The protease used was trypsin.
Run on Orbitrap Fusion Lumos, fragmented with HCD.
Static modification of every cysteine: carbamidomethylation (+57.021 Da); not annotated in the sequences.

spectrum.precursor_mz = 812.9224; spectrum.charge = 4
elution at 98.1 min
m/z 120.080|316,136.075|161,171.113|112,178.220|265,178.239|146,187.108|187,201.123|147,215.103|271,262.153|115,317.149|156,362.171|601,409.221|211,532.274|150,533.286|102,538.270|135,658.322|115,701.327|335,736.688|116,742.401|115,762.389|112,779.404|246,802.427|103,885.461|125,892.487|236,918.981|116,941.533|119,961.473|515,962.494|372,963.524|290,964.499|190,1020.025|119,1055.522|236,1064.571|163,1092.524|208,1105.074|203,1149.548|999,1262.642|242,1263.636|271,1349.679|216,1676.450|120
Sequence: VAVCDIPPRGLSMAATFIGNNTAIQELFSR
Estimated confidence: 90%
Formula: C142H230N40O43S2
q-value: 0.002
Precursor neutral mass: 3247.660 Da
Order not fixed by the main ion series: V1-A2, V3-I6, P7-I18, G19-N21, Q25-L27, S29-R30
Labelled peaks:
120.080,Imm-F
171.113,b(2)
262.153,y(2)
409.221,y(3)
658.322,b(6)
779.404,y(6)
892.487,y(7)
963.524,y(8)
1064.571,y(9)
1349.679,y(12)